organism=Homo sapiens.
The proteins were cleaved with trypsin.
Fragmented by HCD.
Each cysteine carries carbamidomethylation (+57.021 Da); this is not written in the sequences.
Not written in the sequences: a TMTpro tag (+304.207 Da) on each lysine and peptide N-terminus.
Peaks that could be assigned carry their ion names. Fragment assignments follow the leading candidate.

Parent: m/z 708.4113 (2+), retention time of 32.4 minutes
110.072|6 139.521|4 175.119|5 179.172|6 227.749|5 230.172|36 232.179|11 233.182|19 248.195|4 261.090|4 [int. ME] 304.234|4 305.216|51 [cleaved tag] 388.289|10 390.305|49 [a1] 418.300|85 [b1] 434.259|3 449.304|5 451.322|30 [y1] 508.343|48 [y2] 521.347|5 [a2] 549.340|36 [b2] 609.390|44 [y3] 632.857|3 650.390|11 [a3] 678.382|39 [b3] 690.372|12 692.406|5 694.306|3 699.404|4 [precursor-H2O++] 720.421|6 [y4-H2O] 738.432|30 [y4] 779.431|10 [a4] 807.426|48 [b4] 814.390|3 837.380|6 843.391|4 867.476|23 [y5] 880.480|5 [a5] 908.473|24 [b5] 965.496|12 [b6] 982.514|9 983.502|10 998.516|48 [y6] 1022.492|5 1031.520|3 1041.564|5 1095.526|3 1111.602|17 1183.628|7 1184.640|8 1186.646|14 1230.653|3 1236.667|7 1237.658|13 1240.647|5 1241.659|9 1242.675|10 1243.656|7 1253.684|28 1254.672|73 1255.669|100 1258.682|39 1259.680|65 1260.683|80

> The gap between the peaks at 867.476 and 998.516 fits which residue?
With a residue mass of 131.040, methionine (M) matches the gap of 131.040.

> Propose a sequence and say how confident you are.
{"IMEETGK": "high, 99%"}

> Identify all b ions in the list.
b1, b2, b3, b4, b5 and b6.

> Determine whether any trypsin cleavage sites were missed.
None.

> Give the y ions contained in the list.
y1, y2, y3, y4, y5 and y6.